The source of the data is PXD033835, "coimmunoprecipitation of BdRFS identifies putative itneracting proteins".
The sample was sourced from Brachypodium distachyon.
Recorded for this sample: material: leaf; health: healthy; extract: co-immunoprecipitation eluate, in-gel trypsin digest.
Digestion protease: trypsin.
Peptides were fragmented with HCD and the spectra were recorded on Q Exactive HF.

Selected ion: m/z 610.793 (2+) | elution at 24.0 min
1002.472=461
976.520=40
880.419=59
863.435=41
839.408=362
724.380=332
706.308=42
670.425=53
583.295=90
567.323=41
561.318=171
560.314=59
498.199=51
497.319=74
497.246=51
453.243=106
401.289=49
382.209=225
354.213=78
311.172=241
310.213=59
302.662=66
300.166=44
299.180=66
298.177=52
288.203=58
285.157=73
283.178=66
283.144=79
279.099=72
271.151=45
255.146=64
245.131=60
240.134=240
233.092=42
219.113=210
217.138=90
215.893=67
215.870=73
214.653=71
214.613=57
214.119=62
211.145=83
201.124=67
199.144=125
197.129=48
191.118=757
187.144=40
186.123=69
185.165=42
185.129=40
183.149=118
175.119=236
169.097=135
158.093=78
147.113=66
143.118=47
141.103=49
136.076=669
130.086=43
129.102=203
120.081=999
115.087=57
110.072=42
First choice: AFYDYC(+57.02)LLR
Match probability: 99%
Mods: carbamidomethylation on C6; Elemental formula: C57H81N13O15S; Monoisotopic mass: 1219.5696 Da; Share of listed intensity explained: 53%; Backbone bonds with an ion: 7 of 8; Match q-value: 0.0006; Residues the ladder does not order: A1-F2
Explained peaks: [(175.119, "y(1)"), (288.203, "y(2)"), (401.289, "y(3)"), (561.318, "y(4)"), (724.380, "y(5)"), (839.408, "y(6)"), (1002.472, "y(7)"), (219.113, "b(2)"), (158.093, "y(1)-NH3"), (191.118, "a(2)"), (279.099, "int YD"), (120.081, "imm F"), (136.076, "imm Y")]